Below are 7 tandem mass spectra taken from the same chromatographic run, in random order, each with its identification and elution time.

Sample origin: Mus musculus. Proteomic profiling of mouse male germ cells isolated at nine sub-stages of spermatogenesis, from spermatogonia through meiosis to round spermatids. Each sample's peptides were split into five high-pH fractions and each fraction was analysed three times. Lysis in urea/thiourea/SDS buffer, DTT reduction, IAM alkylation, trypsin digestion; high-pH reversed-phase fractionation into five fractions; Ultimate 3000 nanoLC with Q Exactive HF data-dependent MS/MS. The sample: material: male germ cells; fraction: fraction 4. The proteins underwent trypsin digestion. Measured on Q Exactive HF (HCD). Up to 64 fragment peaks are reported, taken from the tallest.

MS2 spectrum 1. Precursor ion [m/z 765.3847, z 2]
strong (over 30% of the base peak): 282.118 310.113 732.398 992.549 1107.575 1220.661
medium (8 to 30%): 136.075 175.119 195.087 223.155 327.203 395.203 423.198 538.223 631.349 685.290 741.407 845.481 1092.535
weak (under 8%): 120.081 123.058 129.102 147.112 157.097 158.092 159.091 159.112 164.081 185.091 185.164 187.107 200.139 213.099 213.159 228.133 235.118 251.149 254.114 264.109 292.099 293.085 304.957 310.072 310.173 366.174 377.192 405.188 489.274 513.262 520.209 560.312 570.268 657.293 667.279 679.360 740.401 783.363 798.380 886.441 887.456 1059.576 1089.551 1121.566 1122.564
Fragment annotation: 175.119 (y1), 489.274 (y4), 560.312 (y5), 631.349 (y6), 732.398 (y7), 845.481 (y8), 992.549 (y9), 1107.575 (y10), 1220.661 (y11), 679.360 (y12^2+), 310.113 (b3), 423.198 (b4), 538.223 (b5), 685.290 (b6), 798.380 (b7), 158.092 (y1-17), 293.085 (b3-17), 405.188 (b4-18), 520.209 (b5-18), 667.279 (b6-18), 282.118 (a3), 395.203 (a4), 657.293 (a6), 195.087 (int(GH)), 200.139 (int(NL-28)), 223.155 (int(HI-28)), 228.133 (int(NL)), 251.149 (int(HI)), 366.174 (int(HID)), 120.081 (imm F)
Shortlist:
1. N[Deamidated]GHIDFITAASNLR, 0.98
Recorded at 68.8 min

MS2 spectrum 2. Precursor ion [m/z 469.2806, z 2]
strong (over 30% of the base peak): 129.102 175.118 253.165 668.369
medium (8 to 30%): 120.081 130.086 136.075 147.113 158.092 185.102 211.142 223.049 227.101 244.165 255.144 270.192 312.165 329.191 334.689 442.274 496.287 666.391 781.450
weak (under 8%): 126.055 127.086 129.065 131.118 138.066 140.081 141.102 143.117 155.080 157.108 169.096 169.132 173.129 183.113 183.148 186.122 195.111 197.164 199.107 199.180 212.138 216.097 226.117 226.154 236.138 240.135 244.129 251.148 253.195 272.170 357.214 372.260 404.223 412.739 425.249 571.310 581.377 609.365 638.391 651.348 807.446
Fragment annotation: 175.118 (y1), 272.170 (y2), 329.191 (y3), 442.274 (y4), 668.369 (y6), 334.689 (y6^2+), 412.739 (y7^2+), 270.192 (b2), 496.287 (b4), 609.365 (b5), 666.391 (b6), 157.108 (y1-18), 158.092 (y1-17), 255.144 (y2-17), 312.165 (y3-17), 425.249 (y4-17), 651.348 (y6-17), 807.446 (y7-17), 404.223 (y7-17^2+), 253.165 (b2-17), 240.135 (b4-17^2+), 581.377 (a5), 127.086 (int(GP-28)), 155.080 (int(GP)), 199.107 (int(PE-28)), 227.101 (int(PE))
Shortlist:
1. LRPELGPR, 0.99
Recorded at 22.6 min

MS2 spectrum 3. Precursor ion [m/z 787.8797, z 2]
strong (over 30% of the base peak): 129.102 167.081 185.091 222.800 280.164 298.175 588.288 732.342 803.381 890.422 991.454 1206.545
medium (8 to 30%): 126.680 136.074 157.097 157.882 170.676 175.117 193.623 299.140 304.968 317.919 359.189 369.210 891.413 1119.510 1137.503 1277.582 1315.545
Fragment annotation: 175.117 (y1), 588.288 (y5), 732.342 (y7), 803.381 (y8), 991.454 (y10), 1119.510 (y11), 1206.545 (y12), 1277.582 (y13), 185.091 (b2), 298.175 (b3), 369.210 (b4), 167.081 (b2-18), 280.164 (b3-18), 157.097 (a2), 359.189 (int(SLAS))
Shortlist:
1. PSLASQTSAGSPC[Carbamidomethyl]VGR, 0.99
Recorded at 30.4 min

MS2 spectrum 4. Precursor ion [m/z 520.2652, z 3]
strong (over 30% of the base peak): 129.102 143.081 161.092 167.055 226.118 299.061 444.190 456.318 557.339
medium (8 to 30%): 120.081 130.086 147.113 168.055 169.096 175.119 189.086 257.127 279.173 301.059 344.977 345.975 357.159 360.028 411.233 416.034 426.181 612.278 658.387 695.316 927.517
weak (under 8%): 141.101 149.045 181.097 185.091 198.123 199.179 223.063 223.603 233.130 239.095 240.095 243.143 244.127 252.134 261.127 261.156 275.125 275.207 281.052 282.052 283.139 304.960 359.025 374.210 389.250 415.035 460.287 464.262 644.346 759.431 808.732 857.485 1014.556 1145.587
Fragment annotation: 147.113 (y1), 275.207 (y2), 389.250 (y3), 460.287 (y4), 557.339 (y5), 279.173 (y5^2+), 658.387 (y6), 759.431 (y7), 927.517 (y9), 464.262 (y9^2+), 1014.556 (y10), 1145.587 (y11), 189.086 (b2), 129.102 (y1-18), 130.086 (y1-17), 161.092 (a2), 283.139 (int(PAN)), 357.159 (int(PQM)), 411.233 (int(PANK)), 444.190 (int(PQMS)), 612.278 (int(PQMSPA))
Shortlist:
1. STPQMSPATTPANKK, 0.99
Recorded at 18.4 min

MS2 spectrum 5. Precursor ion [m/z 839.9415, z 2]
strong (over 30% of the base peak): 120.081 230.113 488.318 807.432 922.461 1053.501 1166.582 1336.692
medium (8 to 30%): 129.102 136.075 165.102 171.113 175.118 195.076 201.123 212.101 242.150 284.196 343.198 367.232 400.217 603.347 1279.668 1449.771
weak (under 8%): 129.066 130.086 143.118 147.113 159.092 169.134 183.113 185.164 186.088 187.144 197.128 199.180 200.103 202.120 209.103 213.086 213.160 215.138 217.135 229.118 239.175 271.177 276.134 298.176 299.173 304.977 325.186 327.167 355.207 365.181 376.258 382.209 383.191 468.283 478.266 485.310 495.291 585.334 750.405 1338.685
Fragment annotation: 175.118 (y1), 488.318 (y4), 603.347 (y5), 750.405 (y6), 807.432 (y7), 922.461 (y8), 1053.501 (y9), 1166.582 (y10), 1279.668 (y11), 1336.692 (y12), 1449.771 (y13), 230.113 (b2), 343.198 (b3), 400.217 (b4), 271.177 (y2-17), 585.334 (y5-18), 212.101 (b2-18), 213.086 (b2-17), 325.186 (b3-18), 382.209 (b4-18), 383.191 (b4-17), 495.291 (b5-18), 202.120 (a2), 143.118 (int(LG-28)), 171.113 (int(LG)), 183.113 (int(SL-18)), 201.123 (int(SL)), 242.150 (int(QL)), 284.196 (int(LGL)), 299.173 (int(QLG)), 120.081 (imm F)
Shortlist:
1. TQLGLLMDGFN[Deamidated]SLLR, 0.99
Recorded at 83.2 min

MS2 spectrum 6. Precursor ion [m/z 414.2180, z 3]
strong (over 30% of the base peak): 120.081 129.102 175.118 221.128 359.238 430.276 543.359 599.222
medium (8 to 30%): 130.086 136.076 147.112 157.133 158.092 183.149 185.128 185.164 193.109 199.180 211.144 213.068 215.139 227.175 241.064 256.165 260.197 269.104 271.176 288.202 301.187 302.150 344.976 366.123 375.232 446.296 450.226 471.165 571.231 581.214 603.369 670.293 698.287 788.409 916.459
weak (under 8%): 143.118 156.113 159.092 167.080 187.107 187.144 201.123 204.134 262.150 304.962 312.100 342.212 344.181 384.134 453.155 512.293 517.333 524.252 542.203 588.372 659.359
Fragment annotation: 175.118 (y1), 288.202 (y2), 359.238 (y3), 430.276 (y4), 543.359 (y5), 269.104 (b2), 384.134 (b3), 471.165 (b4), 542.203 (b5), 599.222 (b6), 698.287 (b7), 158.092 (y1-17), 271.176 (y2-17), 342.212 (y3-17), 366.123 (b3-18), 453.155 (b4-18), 581.214 (b6-18), 571.231 (a6), 670.293 (a7), 157.133 (int(LA-28)), 185.128 (int(LA)), 256.165 (int(LAA))
Shortlist:
1. HMN[Deamidated]SAGVLAALR, 0.99
Recorded at 53.4 min

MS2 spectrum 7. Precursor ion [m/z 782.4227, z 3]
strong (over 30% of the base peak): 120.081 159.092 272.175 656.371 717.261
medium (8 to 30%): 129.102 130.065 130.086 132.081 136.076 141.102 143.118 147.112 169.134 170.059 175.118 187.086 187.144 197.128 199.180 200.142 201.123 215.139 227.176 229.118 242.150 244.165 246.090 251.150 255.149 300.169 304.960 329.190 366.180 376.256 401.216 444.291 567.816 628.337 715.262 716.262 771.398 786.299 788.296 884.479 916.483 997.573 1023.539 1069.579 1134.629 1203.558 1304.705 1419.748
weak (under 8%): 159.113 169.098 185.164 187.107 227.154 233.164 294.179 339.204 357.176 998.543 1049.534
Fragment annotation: 175.118 (y1), 444.291 (y4), 656.371 (y6), 771.398 (y7), 884.479 (y8), 997.573 (y9), 1134.629 (y10), 567.816 (y10^2+), 1419.748 (y13), 916.483 (y17^2+), 1023.539 (y19^2+), 300.169 (b2), 401.216 (b3), 272.175 (a2), 357.176 (int(QLD)), 159.092 (imm W)
Shortlist:
1. WITLGNQLDGIHLLDPDVVAR, 0.99
Recorded at 81.9 min